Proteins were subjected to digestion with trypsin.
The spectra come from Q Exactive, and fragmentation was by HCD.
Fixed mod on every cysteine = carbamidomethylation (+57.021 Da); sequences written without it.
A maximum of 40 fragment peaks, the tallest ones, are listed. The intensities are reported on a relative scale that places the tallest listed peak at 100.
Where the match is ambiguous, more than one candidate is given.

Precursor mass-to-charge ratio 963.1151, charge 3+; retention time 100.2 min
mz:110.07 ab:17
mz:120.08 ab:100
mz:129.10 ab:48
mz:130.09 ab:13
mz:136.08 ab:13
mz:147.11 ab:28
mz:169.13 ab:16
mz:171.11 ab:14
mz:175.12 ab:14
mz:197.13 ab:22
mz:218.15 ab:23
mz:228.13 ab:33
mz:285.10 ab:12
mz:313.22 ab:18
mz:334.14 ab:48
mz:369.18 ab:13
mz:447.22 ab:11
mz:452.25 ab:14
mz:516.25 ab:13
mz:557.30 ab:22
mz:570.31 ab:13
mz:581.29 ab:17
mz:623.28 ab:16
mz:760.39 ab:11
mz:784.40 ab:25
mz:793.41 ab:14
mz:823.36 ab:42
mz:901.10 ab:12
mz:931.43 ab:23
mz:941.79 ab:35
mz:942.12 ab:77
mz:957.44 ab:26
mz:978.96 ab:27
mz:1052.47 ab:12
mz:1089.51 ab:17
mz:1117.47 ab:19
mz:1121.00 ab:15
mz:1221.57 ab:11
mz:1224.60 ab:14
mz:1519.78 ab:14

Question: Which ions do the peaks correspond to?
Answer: 147.11 = y1+; 218.15 = y2+; 452.25 = y4+; 581.29 = y5+; 957.44 = y8+; 1117.47 = y9+; 623.28 = y10++; 823.36 = y14++; 978.96 = y17++; 1052.47 = y18++; 1121.00 = y19++; 334.14 = b3+; 447.22 = b4+; 784.40 = b7+; 931.43 = b8+; 129.10 = y1-H2O+; 130.09 = y1-NH3+; 516.25 = b5-H2O+; 1224.60 = b11-H2O+; 285.10 = internal HM[+15.9949]; 110.07 = imm(H); 120.08 = imm(F)

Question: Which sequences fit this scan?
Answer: ADFISLHM[+15.9949]PLTPSTDKCFNDESFAK - 99%

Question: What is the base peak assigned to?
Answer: The signal at m/z 120.08 is annotated imm(F): the immonium ion of phenylalanine.